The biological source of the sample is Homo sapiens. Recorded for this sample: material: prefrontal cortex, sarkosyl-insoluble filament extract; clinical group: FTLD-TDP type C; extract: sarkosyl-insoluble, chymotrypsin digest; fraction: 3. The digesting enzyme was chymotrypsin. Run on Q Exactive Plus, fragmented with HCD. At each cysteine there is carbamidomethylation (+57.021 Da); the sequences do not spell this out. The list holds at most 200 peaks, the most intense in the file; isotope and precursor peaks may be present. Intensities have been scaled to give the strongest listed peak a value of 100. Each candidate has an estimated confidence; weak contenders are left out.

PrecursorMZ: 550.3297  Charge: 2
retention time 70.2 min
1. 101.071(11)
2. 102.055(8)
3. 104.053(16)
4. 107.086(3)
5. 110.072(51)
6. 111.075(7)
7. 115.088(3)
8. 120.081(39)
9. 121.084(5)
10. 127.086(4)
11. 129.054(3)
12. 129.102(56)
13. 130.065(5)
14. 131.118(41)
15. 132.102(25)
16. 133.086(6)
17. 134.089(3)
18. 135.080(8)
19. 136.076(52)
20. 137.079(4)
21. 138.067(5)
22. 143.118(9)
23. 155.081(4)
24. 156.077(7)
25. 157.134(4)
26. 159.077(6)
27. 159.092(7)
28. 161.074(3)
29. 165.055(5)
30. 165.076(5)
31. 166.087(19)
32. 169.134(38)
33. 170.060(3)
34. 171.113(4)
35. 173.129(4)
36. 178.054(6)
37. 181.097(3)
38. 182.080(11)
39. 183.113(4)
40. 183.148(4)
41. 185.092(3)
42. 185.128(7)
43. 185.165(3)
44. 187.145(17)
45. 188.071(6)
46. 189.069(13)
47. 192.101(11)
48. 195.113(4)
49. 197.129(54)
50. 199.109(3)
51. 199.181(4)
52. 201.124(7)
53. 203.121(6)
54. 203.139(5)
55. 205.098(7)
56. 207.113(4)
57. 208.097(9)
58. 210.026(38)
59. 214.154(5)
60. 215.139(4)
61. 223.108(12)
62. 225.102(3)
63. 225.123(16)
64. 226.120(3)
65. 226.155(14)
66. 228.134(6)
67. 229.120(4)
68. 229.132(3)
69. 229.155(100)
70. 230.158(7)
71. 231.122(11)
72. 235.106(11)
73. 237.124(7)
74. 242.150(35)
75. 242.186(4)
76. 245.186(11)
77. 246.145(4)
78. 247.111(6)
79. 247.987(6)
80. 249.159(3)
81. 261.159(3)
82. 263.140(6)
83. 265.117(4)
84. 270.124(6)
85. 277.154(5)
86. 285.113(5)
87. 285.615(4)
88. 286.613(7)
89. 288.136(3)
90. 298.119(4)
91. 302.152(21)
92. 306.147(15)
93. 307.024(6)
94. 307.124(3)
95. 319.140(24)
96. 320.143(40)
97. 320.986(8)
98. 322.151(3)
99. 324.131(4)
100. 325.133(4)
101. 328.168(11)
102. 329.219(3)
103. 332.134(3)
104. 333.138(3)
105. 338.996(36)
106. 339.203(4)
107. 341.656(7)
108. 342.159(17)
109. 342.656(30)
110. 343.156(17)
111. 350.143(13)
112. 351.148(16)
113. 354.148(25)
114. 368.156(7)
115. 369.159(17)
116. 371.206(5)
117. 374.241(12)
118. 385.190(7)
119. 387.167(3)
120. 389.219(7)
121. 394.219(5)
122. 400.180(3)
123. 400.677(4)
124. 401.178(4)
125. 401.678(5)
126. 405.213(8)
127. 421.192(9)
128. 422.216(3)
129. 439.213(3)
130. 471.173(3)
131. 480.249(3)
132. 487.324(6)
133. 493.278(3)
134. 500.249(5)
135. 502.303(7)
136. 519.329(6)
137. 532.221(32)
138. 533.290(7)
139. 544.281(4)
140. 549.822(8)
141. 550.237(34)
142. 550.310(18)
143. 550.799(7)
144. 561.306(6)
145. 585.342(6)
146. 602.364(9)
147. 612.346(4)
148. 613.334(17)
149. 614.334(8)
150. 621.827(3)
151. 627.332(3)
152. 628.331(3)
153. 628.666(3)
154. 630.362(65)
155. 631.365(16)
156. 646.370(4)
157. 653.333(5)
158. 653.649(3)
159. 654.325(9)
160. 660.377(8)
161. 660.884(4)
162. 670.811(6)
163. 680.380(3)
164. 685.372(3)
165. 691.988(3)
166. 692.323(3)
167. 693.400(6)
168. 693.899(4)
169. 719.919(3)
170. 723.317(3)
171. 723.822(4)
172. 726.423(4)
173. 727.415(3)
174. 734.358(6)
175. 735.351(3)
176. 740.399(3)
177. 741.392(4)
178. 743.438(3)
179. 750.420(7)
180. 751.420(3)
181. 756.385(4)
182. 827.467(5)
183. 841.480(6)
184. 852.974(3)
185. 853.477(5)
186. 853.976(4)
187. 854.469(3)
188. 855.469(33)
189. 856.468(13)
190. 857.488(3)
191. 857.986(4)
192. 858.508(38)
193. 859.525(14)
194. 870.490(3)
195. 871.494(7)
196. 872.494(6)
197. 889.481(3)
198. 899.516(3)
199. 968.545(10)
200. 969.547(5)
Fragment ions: y1 +L (132.10), y2 +I (245.19), y8 (858.51), b2 +QL (242.15), b3 +F (389.22), b4 +I (502.30), b5 +Q (630.36), b6 +P (727.42), b8 +AG (855.47), y8-NH3 (841.48), b2-NH3 (225.12), b3-H2O (371.21), b5-H2O (612.35), b5-NH3 (613.33), a1 (101.07), a2 (214.15), a5 (602.36), PAG internal (226.12), IQP internal (339.20), LFI internal (374.24), imm. F (120.08), imm. F isotope (121.08), b5-NH3 isotope (614.33), b5 isotope (631.37), b8 isotope (856.47)
What it could be:
1) QLFIQPAGIL: low
2) LQFIQPAGIL: low
These differ by one swap of neighbours.
Observed mass: 1098.645 Da